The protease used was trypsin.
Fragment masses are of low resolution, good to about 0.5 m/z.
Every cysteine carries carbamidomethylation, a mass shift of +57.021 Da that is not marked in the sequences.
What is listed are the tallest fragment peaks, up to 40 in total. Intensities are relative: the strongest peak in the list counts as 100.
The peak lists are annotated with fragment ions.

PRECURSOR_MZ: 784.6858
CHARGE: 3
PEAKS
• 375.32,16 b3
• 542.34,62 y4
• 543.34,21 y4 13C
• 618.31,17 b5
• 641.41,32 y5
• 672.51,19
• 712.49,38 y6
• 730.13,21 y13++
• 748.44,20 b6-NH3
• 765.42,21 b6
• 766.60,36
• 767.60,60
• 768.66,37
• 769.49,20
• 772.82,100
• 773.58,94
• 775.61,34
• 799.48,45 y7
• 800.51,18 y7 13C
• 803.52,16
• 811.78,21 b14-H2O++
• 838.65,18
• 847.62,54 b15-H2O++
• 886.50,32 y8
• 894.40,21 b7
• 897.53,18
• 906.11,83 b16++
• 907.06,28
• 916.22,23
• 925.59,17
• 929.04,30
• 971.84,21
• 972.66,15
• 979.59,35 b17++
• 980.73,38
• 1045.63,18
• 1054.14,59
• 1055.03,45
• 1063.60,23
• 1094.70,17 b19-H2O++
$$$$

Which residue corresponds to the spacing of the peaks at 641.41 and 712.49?
Gap: 71.08 | Match: alanine (A) | Residue mass: 71.04

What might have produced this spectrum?
NLFENFENNDDNSSAVFTFK
Chance of being right: 99%